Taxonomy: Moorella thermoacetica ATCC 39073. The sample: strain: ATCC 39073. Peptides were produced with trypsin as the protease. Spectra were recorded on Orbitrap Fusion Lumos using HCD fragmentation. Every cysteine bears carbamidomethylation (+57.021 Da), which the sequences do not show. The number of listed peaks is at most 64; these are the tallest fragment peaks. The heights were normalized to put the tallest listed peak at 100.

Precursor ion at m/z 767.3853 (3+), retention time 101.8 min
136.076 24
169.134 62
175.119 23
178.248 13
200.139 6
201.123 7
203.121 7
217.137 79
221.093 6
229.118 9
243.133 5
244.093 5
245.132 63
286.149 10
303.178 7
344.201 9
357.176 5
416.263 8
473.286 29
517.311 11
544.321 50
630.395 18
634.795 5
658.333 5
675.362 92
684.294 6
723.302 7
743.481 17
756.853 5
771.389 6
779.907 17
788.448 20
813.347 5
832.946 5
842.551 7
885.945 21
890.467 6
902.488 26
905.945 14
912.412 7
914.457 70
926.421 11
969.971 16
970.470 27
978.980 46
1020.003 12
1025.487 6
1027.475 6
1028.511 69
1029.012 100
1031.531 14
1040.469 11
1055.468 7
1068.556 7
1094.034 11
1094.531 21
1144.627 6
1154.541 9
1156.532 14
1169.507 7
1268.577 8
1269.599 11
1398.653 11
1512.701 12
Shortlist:
1. LMVEGPDREELENIMAGLQR - high, 99%
Error: +1.7 ppm; Cleavages seen: 16 of 19; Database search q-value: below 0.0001; Source protein: Phosphoglucosamine mutase (glmM, Q2RGA6); Organism: Moorella thermoacetica; Residues the ladder does not order: P6-D7, R8-E10
Explained peaks:
175.12 y1
201.12 int. VE-CO
217.14 a2
229.12 int. VE
243.13 int. EL
244.09 int. EN
245.13 b2
286.15 y2-NH3
303.18 y2
344.20 b3
357.18 int. LEN
416.26 y3
473.29 y4
544.32 y5
658.33 y6-NH3
675.36 y6
756.85 b13++
771.39 y13-NH3++
779.91 y13++
788.45 y7
885.95 y15++
902.49 y8
905.95 y16-NH3++
914.46 y16++
969.97 y17-H2O++
970.47 y17-NH3++
978.98 y17++
1020.00 y18-NH3++
1028.51 y18++
1029.01 y18++ iso1
1031.53 y9
1094.03 y19++
1094.53 y19++ iso1
1156.53 b10
1398.65 b12
1512.70 b13